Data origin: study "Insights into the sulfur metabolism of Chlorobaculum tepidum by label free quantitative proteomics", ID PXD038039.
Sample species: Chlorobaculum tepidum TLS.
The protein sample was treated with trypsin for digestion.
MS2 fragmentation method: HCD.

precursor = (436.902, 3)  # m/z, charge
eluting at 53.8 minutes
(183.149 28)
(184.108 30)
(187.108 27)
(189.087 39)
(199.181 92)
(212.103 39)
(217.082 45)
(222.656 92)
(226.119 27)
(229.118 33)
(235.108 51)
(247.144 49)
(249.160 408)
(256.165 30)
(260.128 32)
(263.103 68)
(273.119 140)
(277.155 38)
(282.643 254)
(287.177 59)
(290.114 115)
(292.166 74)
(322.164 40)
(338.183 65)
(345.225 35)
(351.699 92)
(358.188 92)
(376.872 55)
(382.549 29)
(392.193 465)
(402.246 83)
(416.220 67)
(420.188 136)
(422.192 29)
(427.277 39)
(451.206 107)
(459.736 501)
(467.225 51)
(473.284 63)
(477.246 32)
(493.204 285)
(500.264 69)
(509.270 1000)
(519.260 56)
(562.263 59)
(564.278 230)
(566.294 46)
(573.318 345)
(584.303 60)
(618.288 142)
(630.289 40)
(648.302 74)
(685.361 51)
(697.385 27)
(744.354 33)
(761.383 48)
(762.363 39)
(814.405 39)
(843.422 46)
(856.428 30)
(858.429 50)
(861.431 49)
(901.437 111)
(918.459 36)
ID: YKVSEEELRR
Confidence: 0.99
Matched intensity: 39%
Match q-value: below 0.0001
Protein's organism: Chlorobaculum tepidum
Residues whose order the peaks leave open: L8-R10
Matched peaks: 222.656 [y3^2], 287.177 [y4^2], 351.699 [y5^2], 416.220 [y6^2], 918.459 [y7], 459.736 [y7^2], 509.270 [y8^2], 573.318 [y9^2], 382.549 [y9^3], 292.166 [b2], 427.277 [y3-NH3], 685.361 [y5-NH3], 814.405 [y6-NH3], 901.437 [y7-NH3], 500.264 [y8-H2O^2]